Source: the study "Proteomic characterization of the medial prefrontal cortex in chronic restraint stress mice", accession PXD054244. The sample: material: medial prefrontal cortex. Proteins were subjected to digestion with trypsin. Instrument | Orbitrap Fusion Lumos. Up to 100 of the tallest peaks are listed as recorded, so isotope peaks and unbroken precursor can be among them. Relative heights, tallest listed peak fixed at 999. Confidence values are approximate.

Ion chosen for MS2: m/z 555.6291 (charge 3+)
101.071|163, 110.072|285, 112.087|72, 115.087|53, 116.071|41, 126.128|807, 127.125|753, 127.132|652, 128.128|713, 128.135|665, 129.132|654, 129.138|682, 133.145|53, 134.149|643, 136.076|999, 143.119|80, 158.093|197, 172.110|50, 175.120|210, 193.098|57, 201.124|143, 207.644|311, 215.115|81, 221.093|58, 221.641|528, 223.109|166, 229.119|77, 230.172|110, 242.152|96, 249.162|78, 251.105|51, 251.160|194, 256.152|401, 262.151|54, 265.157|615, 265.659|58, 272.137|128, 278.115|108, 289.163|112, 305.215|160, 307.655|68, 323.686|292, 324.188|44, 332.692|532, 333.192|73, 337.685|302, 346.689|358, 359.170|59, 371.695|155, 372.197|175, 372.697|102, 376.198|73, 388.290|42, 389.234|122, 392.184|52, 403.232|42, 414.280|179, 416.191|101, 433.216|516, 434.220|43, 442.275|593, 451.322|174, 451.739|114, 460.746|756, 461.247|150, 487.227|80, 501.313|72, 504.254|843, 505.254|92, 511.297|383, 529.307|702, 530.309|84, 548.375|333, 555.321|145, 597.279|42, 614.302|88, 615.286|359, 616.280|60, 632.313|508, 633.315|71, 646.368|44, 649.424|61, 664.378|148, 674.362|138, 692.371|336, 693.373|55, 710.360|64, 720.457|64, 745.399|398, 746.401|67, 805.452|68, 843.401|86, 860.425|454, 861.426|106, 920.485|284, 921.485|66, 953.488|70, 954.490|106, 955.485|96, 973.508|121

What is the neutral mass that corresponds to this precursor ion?
The value is 1663.865 Da, the product of (m/z − 1.00728) and 3.

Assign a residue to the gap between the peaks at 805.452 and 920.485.
The gap amounts to 115.033; the matching residue is aspartate (D) at residue mass 115.027.

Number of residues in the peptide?
13 amino acid residues.

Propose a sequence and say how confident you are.
[TMTpro]-HSYIDLQAGSGGR (prob. 99%)

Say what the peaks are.
101.071: imm. Q | 110.072: imm. H | 112.087: imm. R-NH3 | 126.128: reporter | 127.125: reporter | 127.132: reporter | 128.128: reporter | 128.135: reporter | 129.132: reporter | 129.138: reporter | 133.145: reporter | 134.149: reporter | 136.076: imm. Y | 158.093: y1-NH3 | 175.120: y1 | 201.124: int ID-CO | 215.115: y2-NH3 | 221.641: b1²⁺ | 223.109: int SY-CO | 229.119: int ID | 242.152: int LQ | 251.105: int SY | 256.152: b2-H2O²⁺ | 265.157: b2²⁺ | 265.659: b2²⁺ isotope | 272.137: y3-NH3 | 289.163: y3 | 305.215: tag ion | 307.655: y7-H2O²⁺ | 337.685: b3-H2O²⁺ | 346.689: b3²⁺ | 359.170: y4-NH3 | 376.198: y4 | 392.184: int YID | 403.232: b4²⁺ | 414.280: a1 | 416.191: y5-NH3 | 433.216: y5 | 434.220: y5 isotope | 442.275: b1 | 451.739: b5-H2O²⁺ | 460.746: b5²⁺ | 461.247: b5²⁺ isotope | 487.227: y6-NH3 | 501.313: a2 | 504.254: y6 | 505.254: y6 isotope | 511.297: b2-H2O | 529.307: b2 | 530.309: b2 isotope | 614.302: y7-H2O | 615.286: y7-NH3 | 632.313: y7 | 633.315: y7 isotope | 664.378: a3 | 674.362: b3-H2O | 692.371: b3 | 693.373: b3 isotope | 745.399: y8 | 746.401: y8 isotope | 805.452: b4 | 843.401: y9-NH3 | 860.425: y9 | 861.426: y9 isotope | 920.485: b5 | 921.485: b5 isotope | 973.508: y10

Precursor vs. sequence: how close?
Since the calculated m/z is 555.6274, the error works out to +3.1 ppm.

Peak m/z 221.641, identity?
m/z 221.641 is due to b1²⁺, that is, the first residue (H), charge 2+.